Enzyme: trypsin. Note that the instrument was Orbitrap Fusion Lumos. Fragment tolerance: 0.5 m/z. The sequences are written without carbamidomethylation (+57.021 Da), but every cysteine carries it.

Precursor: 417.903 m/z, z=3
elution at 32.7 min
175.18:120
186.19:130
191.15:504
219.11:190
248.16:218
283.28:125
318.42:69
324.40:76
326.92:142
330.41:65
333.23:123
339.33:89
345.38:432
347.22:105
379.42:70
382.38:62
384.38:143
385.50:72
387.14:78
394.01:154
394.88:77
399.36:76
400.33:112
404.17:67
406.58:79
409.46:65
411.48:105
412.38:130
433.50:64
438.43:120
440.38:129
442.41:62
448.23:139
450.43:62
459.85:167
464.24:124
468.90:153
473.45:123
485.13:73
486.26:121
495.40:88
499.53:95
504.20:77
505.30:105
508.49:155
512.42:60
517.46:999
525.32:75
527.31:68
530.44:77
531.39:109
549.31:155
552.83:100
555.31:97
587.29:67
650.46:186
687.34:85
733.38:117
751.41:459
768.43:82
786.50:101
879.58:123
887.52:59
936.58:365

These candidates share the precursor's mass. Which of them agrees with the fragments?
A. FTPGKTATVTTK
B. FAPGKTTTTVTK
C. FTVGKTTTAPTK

Chosen: B (FAPGKTTTTVTK).

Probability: 99%
Ion assignments:
- 191.15: a2
- 219.11: b2
- 248.16: y2
- 345.38: y10³⁺
- 347.22: y3
- 440.38: y8²⁺
- 448.23: y4
- 468.90: y9²⁺
- 508.49: y10-H2O²⁺
- 517.46: y10²⁺
- 549.31: y5
- 552.83: y11²⁺
- 650.46: y6
- 733.38: y7-H2O
- 751.41: y7
- 879.58: y8
- 887.52: b9-H2O
- 936.58: y9